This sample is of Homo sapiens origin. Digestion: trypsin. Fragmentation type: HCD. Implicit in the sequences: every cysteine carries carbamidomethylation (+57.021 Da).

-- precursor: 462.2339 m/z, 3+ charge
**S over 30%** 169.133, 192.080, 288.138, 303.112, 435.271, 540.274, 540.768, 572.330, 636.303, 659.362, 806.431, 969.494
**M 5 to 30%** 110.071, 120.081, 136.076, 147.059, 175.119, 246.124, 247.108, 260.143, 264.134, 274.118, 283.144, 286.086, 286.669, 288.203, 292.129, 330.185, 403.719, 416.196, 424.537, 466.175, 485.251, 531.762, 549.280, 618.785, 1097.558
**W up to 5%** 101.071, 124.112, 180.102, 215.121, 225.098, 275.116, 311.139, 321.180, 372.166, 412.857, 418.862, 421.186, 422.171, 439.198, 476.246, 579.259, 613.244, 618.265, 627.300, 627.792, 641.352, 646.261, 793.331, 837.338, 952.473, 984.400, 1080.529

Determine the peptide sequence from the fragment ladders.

Taking the precursor at m/z 462.2339 with its charge of 3+, we get a neutral mass of 1383.680 Da.

y series (read from the C-terminus; start 19.018, water plus a proton):
y1 175.119: +156.101 = R
y2 288.203: +113.084 = L/I
y3 435.271: +147.068 = F
y4 572.330: +137.059 = H
y5 659.362: +87.032 = S
y6 806.431: +147.069 = F
y7 969.494: +163.063 = Y
y8 1097.558: +128.064 = Q
Delta mass, final y ion to intact peptide (MH+): 287.13 = a mass that would fit M + R, or T + W

b ladder (N-terminus first), start = proton (1.007):
b2 288.138: +287.131 = a mass that would fit M + R, or T + W
b3 416.196: +128.058 = Q
b4 579.259: +163.063 = Y

Reading, N- to C-terminus: (287.131 Da)QYFSHFLR (unresolved stretches are given as masses). L stands for leucine or isoleucine, which have the same mass.

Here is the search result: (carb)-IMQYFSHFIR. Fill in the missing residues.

Gap 287.131 -> (carb)-IM (287.130)
Peptide mass: 1383.676 Da (calculated).

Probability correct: 99%
Peak assignments: 540.768 y_8-NH3++; 540.274 y_8-H2O++; 806.431 y_6; 969.494 y_7; 659.362 y_5; 435.271 y_3; 288.138 b_2; 572.330 y_4; 120.081 imm F; 485.251 y_7++; 286.669 y_4++; 175.119 y_1; 264.134 int(QY-CO); 403.719 y_6++; 330.185 y_5++; 549.280 y_8++; 288.203 y_2; 110.071 imm H; 260.143 a_2; 136.076 imm Y; 292.129 int(QY); 416.196 b_3; 1097.558 y_8; 283.144 int(YF-CO); 579.259 b_4; 641.352 y_5-H2O; 1080.529 y_8-NH3; 101.071 imm Q; 439.198 int(QYF); 321.180 y_5-H2O++; 225.098 int(SH); 372.166 int(FSH); 311.139 int(YF); 952.473 y_7-NH3; 476.246 y_7-H2O++